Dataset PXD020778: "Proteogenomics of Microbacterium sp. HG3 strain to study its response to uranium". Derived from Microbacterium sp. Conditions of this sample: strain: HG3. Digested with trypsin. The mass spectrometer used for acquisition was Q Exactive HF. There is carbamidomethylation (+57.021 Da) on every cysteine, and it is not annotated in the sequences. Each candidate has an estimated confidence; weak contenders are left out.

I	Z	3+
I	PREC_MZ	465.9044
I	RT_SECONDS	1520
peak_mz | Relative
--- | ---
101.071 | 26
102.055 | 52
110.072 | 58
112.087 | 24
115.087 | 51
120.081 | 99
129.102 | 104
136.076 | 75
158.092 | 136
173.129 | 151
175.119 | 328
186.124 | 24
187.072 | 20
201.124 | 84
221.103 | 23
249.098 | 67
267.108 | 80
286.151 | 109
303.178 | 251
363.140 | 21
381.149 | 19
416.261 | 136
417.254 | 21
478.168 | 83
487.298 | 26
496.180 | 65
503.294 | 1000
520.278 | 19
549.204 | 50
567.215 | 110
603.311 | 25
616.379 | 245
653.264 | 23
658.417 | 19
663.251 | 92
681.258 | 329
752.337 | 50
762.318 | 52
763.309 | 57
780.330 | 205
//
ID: EHNDANVISIGAR
Certainty: confident
Mods: none
Molecular formula: C57H94N20O21
Calculated monoisotopic mass: 1394.6902 Da
Precursor error: +0.8 ppm
Assigned peaks:
175.119	y1
303.178	y3
416.261	y4
503.294	y5
616.379	y6
267.108	b2
381.149	b3
496.180	b4
567.215	b5
681.258	b6
780.330	b7
158.092	y1-17
286.151	y3-17
249.098	b2-18
363.140	b3-18
478.168	b4-18
549.204	b5-18
663.251	b6-18
762.318	b7-18
763.309	b7-17
102.055	a1
653.264	a6
752.337	a7
173.129	internal IS-28
187.072	internal DA
201.124	internal IS
110.072	imm H
112.087	imm R-17